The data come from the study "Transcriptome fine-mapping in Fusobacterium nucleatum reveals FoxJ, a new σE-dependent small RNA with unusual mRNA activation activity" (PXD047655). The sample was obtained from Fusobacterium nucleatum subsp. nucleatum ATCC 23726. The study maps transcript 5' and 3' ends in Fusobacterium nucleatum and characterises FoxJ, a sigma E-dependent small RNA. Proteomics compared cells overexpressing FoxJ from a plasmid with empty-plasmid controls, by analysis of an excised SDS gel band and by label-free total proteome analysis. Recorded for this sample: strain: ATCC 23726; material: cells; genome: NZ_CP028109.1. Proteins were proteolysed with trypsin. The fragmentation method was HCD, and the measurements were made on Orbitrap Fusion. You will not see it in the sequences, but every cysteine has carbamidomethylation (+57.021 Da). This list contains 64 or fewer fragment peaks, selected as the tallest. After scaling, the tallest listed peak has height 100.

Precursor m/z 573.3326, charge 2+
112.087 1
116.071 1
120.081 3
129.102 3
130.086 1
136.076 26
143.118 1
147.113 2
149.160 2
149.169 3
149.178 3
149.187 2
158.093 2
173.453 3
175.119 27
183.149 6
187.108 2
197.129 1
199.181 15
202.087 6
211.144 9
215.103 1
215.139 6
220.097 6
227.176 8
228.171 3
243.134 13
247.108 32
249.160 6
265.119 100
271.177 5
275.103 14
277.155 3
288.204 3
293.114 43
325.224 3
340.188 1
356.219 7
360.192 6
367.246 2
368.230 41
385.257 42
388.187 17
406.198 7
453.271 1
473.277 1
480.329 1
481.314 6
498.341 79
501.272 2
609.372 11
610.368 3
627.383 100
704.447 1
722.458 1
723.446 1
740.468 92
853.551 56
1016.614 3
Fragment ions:
  175.119 y1 +R
  288.204 y2 +L
  385.257 y3 +P
  498.341 y4 +L
  627.383 y5 +E
  740.468 y6 +L
  853.551 y7 +L
  1016.614 y8 +Y
  293.114 b2 +EY
  406.198 b3 +L
  158.093 y1-17
  271.177 y2-17
  367.246 y3-18
  368.230 y3-17
  480.329 y4-18
  481.314 y4-17
  609.372 y5-18
  722.458 y6-18
  723.446 y6-17
  275.103 b2-18
  388.187 b3-18
  501.272 b4-18
  265.119 a2
  183.149 int. LP-28
  199.181 int. LL-28
  211.144 int. LP
  215.139 int. LE-28
  227.176 int. LL
  243.134 int. LE
  249.160 int. YL-28
  277.155 int. YL
  340.188 int. ELP
  356.219 int. LLE
  453.271 int. LELP
  112.087 imm R-17
  136.076 imm Y
Sequence: EYLLELPLR
Reliability: almost certain
Runners-up: none close
PTMs: none
Intensity explained: 90%
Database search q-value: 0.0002
Protein: 3-oxoacid CoA-transferase, A subunit (HMPREF0397_1422, D5RDY7)
Species: Fusobacterium nucleatum
Observed mass: 1144.651 Da